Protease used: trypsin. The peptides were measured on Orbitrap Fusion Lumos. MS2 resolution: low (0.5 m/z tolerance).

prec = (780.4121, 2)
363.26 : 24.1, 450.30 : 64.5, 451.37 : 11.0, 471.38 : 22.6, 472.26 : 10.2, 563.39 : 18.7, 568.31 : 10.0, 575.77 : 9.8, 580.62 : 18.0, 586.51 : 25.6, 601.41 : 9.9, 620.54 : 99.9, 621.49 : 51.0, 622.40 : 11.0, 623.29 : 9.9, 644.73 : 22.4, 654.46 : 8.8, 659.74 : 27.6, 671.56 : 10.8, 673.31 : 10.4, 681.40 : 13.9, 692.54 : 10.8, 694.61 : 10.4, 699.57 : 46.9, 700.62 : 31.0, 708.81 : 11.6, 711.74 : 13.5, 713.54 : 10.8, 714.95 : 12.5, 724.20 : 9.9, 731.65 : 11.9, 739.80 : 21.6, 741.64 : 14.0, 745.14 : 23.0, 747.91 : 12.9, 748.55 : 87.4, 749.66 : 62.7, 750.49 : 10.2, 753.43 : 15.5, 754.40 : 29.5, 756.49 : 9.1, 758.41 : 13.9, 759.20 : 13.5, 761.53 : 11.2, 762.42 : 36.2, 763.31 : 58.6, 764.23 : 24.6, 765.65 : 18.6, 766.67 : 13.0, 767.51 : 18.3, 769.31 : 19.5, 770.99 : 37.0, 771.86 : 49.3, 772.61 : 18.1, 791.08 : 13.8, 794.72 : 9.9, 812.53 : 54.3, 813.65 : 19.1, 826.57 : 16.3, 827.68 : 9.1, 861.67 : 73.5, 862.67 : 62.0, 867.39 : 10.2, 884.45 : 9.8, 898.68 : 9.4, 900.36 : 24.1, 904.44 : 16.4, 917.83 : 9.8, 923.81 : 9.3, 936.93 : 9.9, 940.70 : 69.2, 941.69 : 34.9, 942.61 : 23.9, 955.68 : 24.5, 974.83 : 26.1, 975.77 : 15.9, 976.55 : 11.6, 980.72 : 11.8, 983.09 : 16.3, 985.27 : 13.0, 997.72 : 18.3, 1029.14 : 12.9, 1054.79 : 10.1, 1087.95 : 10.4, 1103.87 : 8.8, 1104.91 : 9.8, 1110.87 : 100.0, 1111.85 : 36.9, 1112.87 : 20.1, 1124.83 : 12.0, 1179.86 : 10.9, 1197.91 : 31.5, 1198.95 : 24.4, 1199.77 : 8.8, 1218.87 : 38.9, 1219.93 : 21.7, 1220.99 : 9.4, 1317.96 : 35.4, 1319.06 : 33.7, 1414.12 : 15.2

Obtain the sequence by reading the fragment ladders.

The neutral mass of the precursor (m/z 780.4121, 2+) is 1558.810 Da.

The y ions, taken from the C-terminus, build up from water plus a proton (19.018):
y ion 363.26: +344.24 = an open gap
y ion 450.30: +87.04 = S
y ion 563.39: +113.09 = L/I
y ion 620.54: +57.15 = G
y ion 748.55: +128.01 = K/Q
y ion 861.67: +113.12 = L/I
y ion 974.83: +113.16 = L/I
y ion 1103.87: +129.04 = E
y ion 1218.87: +115.00 = D
y ion 1317.96: +99.09 = V
MH+ - last y ion: 241.86 = a gap that could be E + L/I, or K/Q + N

b ions, from the N-terminus, starting at a proton (1.007):
b ion 586.51: +585.50 = an open gap
b ion 699.57: +113.06 = L/I
b ion 812.53: +112.96 = L/I
b ion 940.70: +128.17 = K/Q
b ion 997.72: +57.02 = G
b ion 1110.87: +113.15 = L/I
b ion 1197.91: +87.04 = S
Between the last b ion and the whole peptide (MH+ - H2O): 343.90 = an open gap

Together the steps give <241.86>VDELL(K/Q)GLS<344.24>, with each open stretch written as its mass. I and L are not distinguished.

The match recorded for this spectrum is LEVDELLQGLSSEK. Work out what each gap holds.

241.86 Da is LE, whose residues add up to 242.127.
344.24 Da is SEK, whose residues add up to 344.170.
Peptide mass: 1558.809 Da (calculated).

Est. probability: 99%
Peak identities: y3 363.26, y4 450.30, y5 563.39, y6 620.54, y7 748.55, y8 861.67, y9 974.83, y10 1103.87, y11 1218.87, y12 1317.96, y12++ 659.74, y13++ 724.20, b5 586.51, b6 699.57, b7 812.53, b8 940.70, b9 997.72, b10 1110.87, b11 1197.91, b6-H2O 681.40, b7-H2O 794.72, b9-NH3 980.72, b11-H2O 1179.86, a6 671.56, parent-H2O++ 771.86, y4 isotope 451.37, y6 isotope 621.49, b7 isotope 813.65, b8 isotope 941.69, y9 isotope 975.77, b10 isotope 1111.85, b11 isotope 1198.95, y11 isotope 1219.93, y12 isotope 1319.06